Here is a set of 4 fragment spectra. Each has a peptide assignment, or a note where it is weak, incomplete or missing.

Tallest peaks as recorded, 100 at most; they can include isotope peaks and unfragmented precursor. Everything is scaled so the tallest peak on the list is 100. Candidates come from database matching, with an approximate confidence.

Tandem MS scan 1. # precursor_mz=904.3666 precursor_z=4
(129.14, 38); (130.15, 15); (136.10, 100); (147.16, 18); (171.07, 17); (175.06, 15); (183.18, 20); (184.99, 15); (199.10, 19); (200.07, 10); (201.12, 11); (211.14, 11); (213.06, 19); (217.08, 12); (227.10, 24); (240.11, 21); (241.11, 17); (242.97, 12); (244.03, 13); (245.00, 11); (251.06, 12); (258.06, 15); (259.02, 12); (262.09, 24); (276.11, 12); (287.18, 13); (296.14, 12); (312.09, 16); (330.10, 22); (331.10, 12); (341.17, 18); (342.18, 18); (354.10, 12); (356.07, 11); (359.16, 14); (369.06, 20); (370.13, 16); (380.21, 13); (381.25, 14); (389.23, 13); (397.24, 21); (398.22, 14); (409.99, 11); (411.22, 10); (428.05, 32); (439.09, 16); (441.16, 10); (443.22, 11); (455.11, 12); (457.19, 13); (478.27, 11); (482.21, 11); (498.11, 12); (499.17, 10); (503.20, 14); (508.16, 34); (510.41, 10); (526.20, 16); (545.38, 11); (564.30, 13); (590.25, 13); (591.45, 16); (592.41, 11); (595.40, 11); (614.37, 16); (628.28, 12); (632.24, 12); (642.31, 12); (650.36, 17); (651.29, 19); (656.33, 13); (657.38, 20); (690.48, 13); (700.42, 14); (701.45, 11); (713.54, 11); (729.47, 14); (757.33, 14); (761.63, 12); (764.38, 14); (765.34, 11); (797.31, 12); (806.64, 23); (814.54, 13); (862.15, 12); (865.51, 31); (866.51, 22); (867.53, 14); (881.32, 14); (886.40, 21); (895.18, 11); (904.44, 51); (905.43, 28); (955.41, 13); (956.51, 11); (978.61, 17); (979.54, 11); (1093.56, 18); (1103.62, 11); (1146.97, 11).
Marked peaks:
- 147.16: y1 +K
- 276.11: y2 +E
- 389.23: y3 +L
- 503.20: y4 +N
- 650.36: y5 +F
- 764.38: y6 +N
- 865.51: y7 +T
- 978.61: y8 +I
- 1093.56: y9 +D
- 258.06: b2 +EQ
- 439.09: b3 +T[Phospho]
- 129.14: y1-H2O
- 341.17: b3-H3PO4
- 526.20: b5-H3PO4
- 657.38: b6-H3PO4
- 866.51: y7 M+1
Assignment: EQT[Phospho]GQMADHLEGLS[Phospho]SDDEETSTDITNFNLEK [15%] or EQTGQMADHLEGLS[Phospho]S[Phospho]DDEETSTDITNFNLEK [15%] or EQTGQMADHLEGLS[Phospho]SDDEETS[Phospho]TDITNFNLEK [15%] or EQTGQMADHLEGLSS[Phospho]DDEETS[Phospho]TDITNFNLEK [10%]

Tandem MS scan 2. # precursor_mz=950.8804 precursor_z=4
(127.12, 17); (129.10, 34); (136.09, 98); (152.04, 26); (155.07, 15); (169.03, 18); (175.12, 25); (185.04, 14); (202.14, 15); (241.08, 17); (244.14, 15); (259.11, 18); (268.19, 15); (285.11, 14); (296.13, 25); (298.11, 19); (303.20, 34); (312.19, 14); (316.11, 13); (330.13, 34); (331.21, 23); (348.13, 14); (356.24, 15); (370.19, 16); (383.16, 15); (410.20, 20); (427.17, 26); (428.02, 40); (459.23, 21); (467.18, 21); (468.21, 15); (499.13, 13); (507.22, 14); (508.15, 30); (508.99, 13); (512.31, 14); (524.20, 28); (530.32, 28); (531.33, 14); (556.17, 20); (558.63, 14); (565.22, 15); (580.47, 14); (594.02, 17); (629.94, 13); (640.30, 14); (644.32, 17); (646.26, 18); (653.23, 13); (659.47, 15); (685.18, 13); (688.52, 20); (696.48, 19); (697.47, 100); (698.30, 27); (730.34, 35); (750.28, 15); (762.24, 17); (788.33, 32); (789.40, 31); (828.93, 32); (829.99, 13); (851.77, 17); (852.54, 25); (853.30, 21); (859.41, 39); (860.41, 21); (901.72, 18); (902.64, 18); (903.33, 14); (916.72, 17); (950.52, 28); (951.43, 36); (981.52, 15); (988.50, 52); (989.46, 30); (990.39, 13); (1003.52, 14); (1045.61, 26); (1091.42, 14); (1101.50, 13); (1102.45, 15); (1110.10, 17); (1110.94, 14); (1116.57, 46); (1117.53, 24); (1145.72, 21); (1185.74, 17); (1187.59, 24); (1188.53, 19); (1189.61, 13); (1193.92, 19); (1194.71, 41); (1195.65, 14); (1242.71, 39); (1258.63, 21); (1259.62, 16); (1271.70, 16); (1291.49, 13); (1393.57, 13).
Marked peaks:
- 175.12: y1 +R
- 331.21: y3 +GV
- 459.23: y4 +Q
- 530.32: y5 +A
- 330.13: y6 2+ +E
- 730.34: y7 +A
- 859.41: y8 +E
- 988.50: y9 +E
- 1116.57: y10 +K
- 1187.59: y11 +A
- 1258.63: y12 +A
- 629.94: y12 2+
- 916.72: y17 2+
- 1045.61: y19 2+ +EE
- 697.47: y19 3+
- 1110.10: y20 2+ +E
- 1145.72: y21 2+ +A
- 1242.71: y23 2+ +PP
- 828.93: y23 3+
- 202.14: b2 +NS
- 383.16: b3 +T[Phospho]
- 512.31: y5-H2O
- 185.04: b2-NH3
- 285.11: b3-H3PO4
- 659.47: y6 or b12 2+
- 860.41: y8 M+1
- 989.46: y9 M+1
- 1117.53: y10 M+1
- 1188.53: y11 M+1
- 1259.62: y12 M+1
Assignment: NST[Phospho]PS[Phospho]EPDSGQGPPAEEEEGEEEAAKEEAEAQGVR [45%] or NST[Phospho]PSEPDS[Phospho]GQGPPAEEEEGEEEAAKEEAEAQGVR [35%] or NSTPS[Phospho]EPDS[Phospho]GQGPPAEEEEGEEEAAKEEAEAQGVR [20%]
From protein: Hepatoma-derived growth factor (Hdgf, P51859)
Protein's organism: Mus musculus

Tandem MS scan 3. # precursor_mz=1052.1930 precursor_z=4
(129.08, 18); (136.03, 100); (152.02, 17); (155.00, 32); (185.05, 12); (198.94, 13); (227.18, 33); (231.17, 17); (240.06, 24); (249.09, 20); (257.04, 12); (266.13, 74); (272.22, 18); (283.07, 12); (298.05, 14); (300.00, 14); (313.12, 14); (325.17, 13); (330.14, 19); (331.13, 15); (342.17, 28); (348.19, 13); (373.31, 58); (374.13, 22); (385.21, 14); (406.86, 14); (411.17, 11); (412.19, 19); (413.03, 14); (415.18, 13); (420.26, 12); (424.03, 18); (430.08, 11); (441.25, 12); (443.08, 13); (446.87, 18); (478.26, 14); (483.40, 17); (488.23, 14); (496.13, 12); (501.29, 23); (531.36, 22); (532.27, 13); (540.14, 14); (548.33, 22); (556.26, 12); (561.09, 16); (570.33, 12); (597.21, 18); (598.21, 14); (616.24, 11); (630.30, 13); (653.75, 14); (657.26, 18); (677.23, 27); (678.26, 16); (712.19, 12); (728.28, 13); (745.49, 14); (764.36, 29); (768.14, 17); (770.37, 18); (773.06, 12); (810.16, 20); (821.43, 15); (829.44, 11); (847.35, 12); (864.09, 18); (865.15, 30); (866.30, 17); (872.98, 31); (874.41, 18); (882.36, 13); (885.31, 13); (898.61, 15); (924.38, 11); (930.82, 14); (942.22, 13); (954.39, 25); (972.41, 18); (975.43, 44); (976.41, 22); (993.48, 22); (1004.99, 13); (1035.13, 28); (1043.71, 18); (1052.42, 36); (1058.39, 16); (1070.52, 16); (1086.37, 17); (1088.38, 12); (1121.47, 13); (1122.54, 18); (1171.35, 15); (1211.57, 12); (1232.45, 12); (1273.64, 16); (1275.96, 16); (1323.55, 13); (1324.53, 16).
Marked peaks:
- 373.31: y3 +PEK
- 501.29: y4 +K
- 630.30: y5 +E
- 975.43: y8 +SEE
- 1273.64: y11 +GQL
- 872.98: y16 2+
- 1043.71: y19 2+ +PED
- 266.13: b2 +HQ
- 420.26: b4 +PG
- 548.33: b5 +Q
- 677.23: b6 +E
- 764.36: b7 +S
- 993.48: b9 +TQ
- 1121.47: b10 +Q
- 129.08: y1-H2O
- 1070.52: y9-H2O
- 249.09: b2-NH3
- 847.35: b8-H2O
- 1323.55: b12 or b24 2+
Assignment: HQPGQESTQQSDVTEDGES[Phospho]PEDPSGTEGQLSEEEKPEK [60%] or HQPGQESTQQSDVT[Phospho]EDGESPEDPSGTEGQLSEEEKPEK [30%] or HQPGQESTQQS[Phospho]DVTEDGESPEDPSGTEGQLSEEEKPEK [10%]
From protein: Seipin (Bscl2, Q9Z2E9)
Protein's organism: Mus musculus

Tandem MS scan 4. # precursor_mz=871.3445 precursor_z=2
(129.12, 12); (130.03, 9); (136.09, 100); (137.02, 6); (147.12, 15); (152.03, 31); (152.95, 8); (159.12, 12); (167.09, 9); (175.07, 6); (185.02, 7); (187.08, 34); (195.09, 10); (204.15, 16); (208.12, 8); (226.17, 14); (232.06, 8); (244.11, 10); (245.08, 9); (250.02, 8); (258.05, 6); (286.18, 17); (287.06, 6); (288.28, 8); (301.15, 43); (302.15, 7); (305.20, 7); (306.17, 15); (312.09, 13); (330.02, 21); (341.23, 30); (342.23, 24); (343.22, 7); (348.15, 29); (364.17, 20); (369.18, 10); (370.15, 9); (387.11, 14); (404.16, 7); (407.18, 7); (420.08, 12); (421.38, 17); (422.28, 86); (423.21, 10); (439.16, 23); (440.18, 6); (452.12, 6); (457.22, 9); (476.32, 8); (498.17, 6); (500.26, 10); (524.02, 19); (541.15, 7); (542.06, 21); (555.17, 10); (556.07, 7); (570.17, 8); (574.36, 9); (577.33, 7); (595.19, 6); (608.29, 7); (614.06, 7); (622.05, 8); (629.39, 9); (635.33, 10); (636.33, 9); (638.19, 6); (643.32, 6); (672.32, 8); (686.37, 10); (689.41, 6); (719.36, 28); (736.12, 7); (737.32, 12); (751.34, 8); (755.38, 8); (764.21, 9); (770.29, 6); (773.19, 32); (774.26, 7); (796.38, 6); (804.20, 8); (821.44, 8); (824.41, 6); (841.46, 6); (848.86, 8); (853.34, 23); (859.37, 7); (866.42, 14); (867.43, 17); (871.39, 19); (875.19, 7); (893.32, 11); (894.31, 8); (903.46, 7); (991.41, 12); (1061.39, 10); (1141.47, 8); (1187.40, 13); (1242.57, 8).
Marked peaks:
- 147.12: y1 +K
- 204.15: y2 +G
- 301.15: y3 +P
- 751.34: y7
- 187.08: b2 +DA
- 286.18: b3 +V
- 387.11: b4 +T
- 824.41: b8
- 991.41: b9 +S[Phospho]
- 1187.40: b11 +PV
- 129.12: y1-H2O
- 457.22: y5-H3PO4
- 369.18: b4-H2O
- 498.17: b5-H2O
- 893.32: b9-H3PO4
- 672.32: b13-H3PO4 2+
- 159.12: a2
- 796.38: a8
- 555.17: y5 or b6-H2O
- 894.31: b9-H3PO4 M+1
Assignment: DAVTEGNHS[Phospho]PVSS[Phospho]PGK [85%] or DAVTEGNHS[Phospho]PVS[Phospho]SPGK [10%]
Modifications: phosphorylation on S9 and phosphorylation on S13
Chemical formula: C65H106N20O32P2
Precursor mass error: -0.7 ppm
From protein: A-kinase anchor protein SPHKAP (Sphkap, Q6NSW3)
Protein's organism: Mus musculus
Residues the ladder does not order: D1-A2, E5-H8, P10-V11, S12-S13

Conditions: organism=Mus musculus. MS used: Orbitrap Fusion Lumos. Low-resolution MS/MS; allow 0.5 m/z on fragment masses.